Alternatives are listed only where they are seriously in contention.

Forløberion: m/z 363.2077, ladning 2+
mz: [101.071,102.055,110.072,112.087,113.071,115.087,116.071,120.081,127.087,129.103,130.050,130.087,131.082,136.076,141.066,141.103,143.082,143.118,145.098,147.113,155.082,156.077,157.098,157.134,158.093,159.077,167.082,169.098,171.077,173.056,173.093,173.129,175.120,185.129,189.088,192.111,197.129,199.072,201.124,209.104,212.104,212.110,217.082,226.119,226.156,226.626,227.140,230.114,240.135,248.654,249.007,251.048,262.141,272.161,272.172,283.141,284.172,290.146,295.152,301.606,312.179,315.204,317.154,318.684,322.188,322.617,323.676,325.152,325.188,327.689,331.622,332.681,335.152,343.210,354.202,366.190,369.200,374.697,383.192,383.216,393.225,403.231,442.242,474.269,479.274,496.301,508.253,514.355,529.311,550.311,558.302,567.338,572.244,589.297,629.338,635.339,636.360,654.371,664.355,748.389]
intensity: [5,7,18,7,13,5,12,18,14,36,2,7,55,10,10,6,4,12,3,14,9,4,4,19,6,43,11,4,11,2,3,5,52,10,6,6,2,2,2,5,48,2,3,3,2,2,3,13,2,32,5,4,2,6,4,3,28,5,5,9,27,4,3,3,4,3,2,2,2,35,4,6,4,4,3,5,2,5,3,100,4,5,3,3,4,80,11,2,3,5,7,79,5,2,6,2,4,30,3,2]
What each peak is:
y1 +R	175.120
y2 +H	312.179
y3 +A	383.216
y4 +L	496.301
y4++	248.654
y5 +A	567.338
y5++	284.172
y6 +S	654.371
y6++	327.689
b2 +AS	159.077
b3 +A	230.114
y1-NH3	158.093
y2-NH3	295.152
y3-NH3	366.190
y4-NH3	479.274
y5-NH3	550.311
y6-H2O	636.360
y6-H2O++	318.684
b2-H2O	141.066
b3-H2O	212.104
b4-H2O	325.188
a2	131.082
precursor-H2O++	354.202
int(AL-CO)	157.134
int(AL)	185.129
int(AH)	209.104
int(SAL)	272.161
int(LAH)	322.188
int(ALAH)	393.225
imm. H	110.072
imm. R-NH3	112.087
Top hit: ASALAHR (prob. 99%)
PTMs: none; Molecular formula: C30H52N12O9; Precursor mass error: +3.9 ppm; Share of listed intensity explained: 66%; Backbone bonds with an ion: 6 of 6; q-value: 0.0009; Observed mass: 724.401 Da; Order taken from the database: none

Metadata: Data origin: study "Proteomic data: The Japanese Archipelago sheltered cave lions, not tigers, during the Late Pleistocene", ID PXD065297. Protease: trypsin. The spectra come from Orbitrap Exploris 480, and fragmentation was by HCD.